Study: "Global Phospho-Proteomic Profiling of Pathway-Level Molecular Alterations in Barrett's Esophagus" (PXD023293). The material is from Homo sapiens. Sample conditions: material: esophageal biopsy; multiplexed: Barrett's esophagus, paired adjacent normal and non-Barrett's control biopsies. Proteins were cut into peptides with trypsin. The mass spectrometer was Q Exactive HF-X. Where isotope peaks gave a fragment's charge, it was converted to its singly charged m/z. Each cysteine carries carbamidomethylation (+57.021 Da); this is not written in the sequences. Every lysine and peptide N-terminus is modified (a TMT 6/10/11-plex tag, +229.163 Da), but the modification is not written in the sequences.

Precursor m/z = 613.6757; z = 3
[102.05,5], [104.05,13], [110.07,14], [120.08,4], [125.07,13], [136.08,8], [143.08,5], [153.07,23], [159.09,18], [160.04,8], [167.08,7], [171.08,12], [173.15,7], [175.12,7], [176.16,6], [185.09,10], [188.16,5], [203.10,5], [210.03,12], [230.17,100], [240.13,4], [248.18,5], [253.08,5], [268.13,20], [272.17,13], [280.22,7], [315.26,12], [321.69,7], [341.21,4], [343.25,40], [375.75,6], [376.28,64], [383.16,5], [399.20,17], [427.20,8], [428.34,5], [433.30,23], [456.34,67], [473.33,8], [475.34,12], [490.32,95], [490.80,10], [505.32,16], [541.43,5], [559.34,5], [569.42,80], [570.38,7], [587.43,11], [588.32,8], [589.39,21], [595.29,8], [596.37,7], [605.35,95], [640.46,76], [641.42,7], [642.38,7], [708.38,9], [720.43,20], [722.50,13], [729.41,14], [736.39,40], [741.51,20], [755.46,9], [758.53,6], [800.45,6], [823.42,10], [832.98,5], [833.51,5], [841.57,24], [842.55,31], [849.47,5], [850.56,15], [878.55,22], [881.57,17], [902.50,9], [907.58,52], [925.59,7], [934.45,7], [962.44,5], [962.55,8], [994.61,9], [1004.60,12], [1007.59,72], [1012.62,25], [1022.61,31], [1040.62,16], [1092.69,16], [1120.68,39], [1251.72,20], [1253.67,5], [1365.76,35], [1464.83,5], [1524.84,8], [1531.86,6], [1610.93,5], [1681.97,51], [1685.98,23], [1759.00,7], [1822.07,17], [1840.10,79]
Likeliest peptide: LLLATM(+15.99)ESMNGGK, 55% or LLLATMESM(+15.99)NGGK, 45%
Ion assignments, assuming the first: 102.05 [Imm-E] | 104.05 [Imm-M] | 230.17 [intact tag] | 315.26 [a1] | 343.25 [b1] | 376.28 [y1] | 428.34 [a2] | 433.30 [y2] | 456.34 [b2] | 490.32 [y3] | 541.43 [a3] | 569.42 [b3] | 640.46 [b4] | 741.51 [b5] | 934.45 [y7-NH3] | 1040.62 [b8-CH4SO]